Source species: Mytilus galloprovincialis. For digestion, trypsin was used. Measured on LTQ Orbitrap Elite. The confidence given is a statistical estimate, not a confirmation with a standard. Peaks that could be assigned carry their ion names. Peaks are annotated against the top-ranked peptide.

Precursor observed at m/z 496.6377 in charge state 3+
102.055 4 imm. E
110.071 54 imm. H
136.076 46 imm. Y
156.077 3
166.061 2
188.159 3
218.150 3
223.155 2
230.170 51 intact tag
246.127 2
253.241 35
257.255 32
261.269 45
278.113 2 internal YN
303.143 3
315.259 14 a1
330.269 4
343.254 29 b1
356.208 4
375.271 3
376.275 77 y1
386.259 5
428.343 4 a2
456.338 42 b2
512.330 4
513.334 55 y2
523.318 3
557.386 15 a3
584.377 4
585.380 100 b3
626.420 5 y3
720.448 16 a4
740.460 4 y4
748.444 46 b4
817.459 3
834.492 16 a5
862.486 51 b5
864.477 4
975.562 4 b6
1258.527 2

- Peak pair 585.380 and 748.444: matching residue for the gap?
  It works out to 163.064, which fits tyrosine (Y) (residue mass 163.063).

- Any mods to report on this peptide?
  Yes, the following: a TMT 6/10/11-plex tag on the N-terminus and a TMT 6/10/11-plex tag on K8.

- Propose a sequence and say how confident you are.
  [TMT6plex]-ILEYNLHK[TMT6plex]
Estimated probability: 99%
Close rivals: -

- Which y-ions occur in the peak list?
  y1, y2, y3 and y4.